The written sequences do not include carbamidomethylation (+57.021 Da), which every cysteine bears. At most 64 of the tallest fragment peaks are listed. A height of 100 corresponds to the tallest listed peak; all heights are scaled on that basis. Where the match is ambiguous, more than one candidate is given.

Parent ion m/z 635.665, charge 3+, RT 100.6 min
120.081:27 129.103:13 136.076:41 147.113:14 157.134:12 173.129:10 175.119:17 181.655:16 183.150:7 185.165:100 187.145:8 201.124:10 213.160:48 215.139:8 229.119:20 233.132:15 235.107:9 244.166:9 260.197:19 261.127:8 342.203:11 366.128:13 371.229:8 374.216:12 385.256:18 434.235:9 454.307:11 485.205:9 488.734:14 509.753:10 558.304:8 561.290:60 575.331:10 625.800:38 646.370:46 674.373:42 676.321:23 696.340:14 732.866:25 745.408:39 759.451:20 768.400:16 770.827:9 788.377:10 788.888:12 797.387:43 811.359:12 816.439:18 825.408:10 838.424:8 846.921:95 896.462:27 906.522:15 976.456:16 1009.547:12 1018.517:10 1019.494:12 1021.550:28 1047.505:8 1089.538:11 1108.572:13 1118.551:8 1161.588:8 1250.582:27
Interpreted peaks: 147.113 y1 +K, 260.197 y2 +L, 561.290 y5 +GDE, 674.373 y6 +L, 745.408 y7 +A, 816.439 y8 +A, 1250.582 y12, 625.800 y12²⁺, 676.321 y13²⁺ +T, 732.866 y14²⁺ +L, 797.387 y15²⁺ +E, 846.921 y16²⁺ +V, 896.462 y17²⁺ +V, 213.160 b2 +LV, 1018.517 b9, 1089.538 b10 +A, 129.103 y1-H2O, 371.229 y3-H2O, 788.377 y15-H2O²⁺, 185.165 a2, 187.145 LT-CO internal, 201.124 VE-CO internal, 215.139 LT internal, 229.119 VE internal, 342.203 VEL internal
First choice: LVVELTPDEAAALGDELK with a sodium ion in place of a proton (+21.982 Da) (unlocalised), 90%
Protein: Conserved protein (Rv1211, O05312); Precursor neutral mass: 1903.973 Da

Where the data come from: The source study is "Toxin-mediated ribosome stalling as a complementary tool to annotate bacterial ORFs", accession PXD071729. Sample origin: Mycobacterium tuberculosis H37Rv. Proteins were proteolysed with trypsin. Data were collected on Orbitrap Eclipse.